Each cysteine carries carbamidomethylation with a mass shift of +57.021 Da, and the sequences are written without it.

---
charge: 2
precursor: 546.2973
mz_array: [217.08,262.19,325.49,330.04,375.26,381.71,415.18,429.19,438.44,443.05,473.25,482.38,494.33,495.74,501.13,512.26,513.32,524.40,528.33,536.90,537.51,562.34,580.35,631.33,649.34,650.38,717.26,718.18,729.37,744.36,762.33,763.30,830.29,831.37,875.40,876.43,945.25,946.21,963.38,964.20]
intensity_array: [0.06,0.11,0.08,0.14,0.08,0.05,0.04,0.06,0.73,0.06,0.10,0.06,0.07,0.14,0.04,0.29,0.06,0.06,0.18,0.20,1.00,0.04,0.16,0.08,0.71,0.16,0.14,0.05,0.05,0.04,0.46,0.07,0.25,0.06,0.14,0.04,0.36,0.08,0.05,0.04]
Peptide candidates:
#1 TDIIHHLDK (confidence 0.99)
Modifications: none
Formula: C48H78N14O15
Calculated mass: 1090.5771 Da
Protein: Os03g0282900 protein (Os03g0282900, Q0DSX5)
Location: 89-97
Neutral mass: 1090.580 Da
Fragment annotation:
217.08: b2
262.19: y2
330.04: b3
375.26: y3
381.71: y6++
415.18: a4
438.44: y7++
443.05: b4
473.25: b8++
494.33: y4-H2O
495.74: y8++
512.26: y4
513.32: y4 iso1
537.51: parent-H2O++
562.34: b5-H2O
580.35: b5
631.33: y5-H2O
649.34: y5
650.38: y5 iso1
717.26: b6
718.18: b6 iso1
744.36: y6-H2O
762.33: y6
763.30: y6 iso1
830.29: b7
831.37: b7 iso1
875.40: y7
876.43: y7 iso1
945.25: b8
946.21: b8 iso1

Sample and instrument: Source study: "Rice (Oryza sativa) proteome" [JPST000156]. Sample origin: Oryza sativa. The sample: material: undifferentiated cultured cells; extract: tryptic digest; fraction: IEF fraction 4. Protease used: trypsin. The peptides were measured on LTQ Orbitrap. MS2 resolution: low (0.5 m/z tolerance).